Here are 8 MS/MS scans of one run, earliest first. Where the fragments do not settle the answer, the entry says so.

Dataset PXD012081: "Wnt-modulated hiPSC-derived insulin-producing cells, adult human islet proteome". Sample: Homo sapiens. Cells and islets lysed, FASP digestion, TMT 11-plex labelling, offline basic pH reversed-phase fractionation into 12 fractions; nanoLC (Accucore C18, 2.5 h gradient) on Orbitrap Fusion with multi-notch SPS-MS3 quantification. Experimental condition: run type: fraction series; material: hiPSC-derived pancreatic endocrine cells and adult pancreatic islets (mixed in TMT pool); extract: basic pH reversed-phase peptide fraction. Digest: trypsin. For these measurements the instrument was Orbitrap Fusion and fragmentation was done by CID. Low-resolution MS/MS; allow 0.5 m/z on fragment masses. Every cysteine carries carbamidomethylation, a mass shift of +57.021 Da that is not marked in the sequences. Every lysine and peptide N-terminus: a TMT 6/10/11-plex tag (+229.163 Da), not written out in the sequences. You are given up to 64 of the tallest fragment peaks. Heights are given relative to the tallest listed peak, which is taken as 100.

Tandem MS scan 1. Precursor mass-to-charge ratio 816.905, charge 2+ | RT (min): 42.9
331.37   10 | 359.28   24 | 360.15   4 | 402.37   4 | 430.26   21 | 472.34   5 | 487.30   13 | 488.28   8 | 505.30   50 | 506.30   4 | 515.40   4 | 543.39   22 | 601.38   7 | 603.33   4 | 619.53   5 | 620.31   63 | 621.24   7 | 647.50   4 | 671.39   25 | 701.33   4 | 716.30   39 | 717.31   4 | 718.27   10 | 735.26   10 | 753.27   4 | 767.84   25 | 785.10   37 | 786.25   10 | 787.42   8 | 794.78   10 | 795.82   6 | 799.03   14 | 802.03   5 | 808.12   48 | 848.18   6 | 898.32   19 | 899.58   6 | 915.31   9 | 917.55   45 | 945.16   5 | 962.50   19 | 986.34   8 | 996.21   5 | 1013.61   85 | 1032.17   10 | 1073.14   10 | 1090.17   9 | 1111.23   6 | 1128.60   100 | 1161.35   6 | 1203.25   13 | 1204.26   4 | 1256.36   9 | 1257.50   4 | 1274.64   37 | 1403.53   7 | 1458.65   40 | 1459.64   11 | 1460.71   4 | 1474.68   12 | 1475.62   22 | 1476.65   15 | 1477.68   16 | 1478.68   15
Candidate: unassigned

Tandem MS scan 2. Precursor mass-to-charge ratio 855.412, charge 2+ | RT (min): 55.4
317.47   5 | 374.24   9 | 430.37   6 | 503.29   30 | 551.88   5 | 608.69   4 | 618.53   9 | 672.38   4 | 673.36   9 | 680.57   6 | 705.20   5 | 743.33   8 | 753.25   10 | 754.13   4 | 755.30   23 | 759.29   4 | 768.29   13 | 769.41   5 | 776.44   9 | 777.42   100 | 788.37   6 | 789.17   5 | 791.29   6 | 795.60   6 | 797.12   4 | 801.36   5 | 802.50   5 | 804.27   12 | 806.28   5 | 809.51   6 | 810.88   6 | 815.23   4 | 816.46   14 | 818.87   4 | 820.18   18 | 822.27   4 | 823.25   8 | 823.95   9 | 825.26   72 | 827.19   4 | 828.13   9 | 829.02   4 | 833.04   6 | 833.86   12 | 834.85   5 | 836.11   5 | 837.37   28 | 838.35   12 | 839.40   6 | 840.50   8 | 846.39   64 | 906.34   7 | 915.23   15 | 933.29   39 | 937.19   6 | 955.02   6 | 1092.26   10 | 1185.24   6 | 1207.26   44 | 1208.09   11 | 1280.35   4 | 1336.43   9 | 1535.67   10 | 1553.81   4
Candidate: no confident match

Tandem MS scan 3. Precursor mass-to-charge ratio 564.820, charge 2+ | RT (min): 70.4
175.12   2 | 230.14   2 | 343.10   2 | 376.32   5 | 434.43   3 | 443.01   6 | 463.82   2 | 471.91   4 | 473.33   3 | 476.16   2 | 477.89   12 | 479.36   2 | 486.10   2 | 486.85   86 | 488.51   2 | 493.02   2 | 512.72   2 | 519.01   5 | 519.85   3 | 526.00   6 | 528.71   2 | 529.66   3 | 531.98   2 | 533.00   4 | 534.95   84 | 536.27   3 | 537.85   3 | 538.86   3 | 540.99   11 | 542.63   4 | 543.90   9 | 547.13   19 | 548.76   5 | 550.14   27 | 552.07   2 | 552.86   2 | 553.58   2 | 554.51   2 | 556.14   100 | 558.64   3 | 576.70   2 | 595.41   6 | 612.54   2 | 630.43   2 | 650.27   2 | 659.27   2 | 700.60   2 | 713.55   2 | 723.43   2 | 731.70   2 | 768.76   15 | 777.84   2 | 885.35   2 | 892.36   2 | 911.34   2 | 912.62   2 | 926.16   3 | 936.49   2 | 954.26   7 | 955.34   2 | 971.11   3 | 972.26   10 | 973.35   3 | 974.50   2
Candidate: not identified

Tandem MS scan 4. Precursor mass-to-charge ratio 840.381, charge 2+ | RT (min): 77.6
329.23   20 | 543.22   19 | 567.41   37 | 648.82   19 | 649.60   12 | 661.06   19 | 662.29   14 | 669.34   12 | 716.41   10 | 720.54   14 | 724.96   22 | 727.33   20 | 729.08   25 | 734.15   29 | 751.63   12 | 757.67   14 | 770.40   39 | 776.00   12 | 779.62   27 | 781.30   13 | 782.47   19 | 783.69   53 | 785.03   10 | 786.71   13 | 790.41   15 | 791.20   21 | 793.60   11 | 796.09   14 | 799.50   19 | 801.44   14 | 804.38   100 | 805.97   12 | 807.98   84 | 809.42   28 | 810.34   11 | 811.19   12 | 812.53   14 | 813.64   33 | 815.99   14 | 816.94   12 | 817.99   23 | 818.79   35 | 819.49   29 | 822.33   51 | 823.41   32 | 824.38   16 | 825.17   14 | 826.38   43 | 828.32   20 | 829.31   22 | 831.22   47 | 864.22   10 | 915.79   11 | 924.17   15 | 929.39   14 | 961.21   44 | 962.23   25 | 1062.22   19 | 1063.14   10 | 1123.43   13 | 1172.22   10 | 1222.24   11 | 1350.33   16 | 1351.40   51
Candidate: no peptide assigned

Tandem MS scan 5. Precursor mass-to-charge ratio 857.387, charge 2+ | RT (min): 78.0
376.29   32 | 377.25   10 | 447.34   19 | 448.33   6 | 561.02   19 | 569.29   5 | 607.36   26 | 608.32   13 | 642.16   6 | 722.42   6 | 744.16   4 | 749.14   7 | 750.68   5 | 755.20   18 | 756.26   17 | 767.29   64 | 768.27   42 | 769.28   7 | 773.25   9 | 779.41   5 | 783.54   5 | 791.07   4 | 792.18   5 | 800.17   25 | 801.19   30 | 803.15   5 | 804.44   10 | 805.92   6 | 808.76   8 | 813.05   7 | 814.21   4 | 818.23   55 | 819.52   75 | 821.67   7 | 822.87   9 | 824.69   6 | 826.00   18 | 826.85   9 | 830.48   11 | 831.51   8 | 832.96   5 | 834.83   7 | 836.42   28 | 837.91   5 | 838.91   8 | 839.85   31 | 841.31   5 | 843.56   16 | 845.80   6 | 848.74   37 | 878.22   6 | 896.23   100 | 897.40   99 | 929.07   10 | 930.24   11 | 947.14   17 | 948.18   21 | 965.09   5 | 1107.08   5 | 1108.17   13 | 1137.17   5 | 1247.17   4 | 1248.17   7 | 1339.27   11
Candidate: no reliable match

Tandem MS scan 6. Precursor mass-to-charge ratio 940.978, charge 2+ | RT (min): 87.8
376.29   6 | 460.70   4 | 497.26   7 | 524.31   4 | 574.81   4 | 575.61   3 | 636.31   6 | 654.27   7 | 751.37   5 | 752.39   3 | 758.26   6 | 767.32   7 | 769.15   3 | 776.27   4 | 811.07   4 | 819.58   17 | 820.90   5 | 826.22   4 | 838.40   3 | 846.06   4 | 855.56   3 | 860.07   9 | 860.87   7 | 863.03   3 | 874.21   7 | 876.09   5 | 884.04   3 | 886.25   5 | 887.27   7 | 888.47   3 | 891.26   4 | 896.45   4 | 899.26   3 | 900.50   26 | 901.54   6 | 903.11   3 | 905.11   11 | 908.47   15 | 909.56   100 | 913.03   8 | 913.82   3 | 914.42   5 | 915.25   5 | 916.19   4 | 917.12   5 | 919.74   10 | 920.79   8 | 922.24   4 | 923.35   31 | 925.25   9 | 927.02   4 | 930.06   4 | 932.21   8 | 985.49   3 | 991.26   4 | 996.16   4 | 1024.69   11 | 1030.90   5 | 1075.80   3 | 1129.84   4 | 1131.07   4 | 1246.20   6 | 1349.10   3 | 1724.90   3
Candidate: unidentified

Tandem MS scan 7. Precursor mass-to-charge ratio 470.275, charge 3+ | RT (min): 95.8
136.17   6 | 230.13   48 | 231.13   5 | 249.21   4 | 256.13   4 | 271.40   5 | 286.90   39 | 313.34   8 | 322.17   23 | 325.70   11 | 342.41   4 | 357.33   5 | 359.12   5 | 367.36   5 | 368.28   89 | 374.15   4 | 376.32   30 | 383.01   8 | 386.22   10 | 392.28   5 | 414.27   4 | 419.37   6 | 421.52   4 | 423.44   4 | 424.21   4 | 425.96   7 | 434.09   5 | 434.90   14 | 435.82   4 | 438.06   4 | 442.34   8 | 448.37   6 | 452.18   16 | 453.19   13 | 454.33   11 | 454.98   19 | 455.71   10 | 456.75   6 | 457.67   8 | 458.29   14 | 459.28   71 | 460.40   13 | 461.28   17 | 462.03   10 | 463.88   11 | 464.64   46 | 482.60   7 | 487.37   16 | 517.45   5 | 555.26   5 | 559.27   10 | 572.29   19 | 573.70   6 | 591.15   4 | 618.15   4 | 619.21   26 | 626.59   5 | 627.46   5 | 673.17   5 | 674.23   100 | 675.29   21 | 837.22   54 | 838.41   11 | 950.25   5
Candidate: unassigned

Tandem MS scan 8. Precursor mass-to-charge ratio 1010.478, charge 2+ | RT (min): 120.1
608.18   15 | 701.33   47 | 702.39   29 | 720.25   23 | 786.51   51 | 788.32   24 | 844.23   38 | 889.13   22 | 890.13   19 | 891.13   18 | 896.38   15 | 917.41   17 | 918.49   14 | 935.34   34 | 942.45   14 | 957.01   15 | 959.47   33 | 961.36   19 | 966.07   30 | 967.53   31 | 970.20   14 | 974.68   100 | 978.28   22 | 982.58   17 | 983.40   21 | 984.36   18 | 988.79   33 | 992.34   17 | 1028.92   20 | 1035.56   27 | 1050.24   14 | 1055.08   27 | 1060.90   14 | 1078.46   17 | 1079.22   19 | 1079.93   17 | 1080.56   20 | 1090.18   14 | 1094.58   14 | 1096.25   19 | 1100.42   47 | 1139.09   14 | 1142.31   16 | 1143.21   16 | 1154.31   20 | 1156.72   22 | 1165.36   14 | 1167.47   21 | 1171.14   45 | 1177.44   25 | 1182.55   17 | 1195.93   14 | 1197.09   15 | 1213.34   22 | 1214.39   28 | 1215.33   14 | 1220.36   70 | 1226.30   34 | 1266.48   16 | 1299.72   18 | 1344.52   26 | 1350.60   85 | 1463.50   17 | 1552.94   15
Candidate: unknown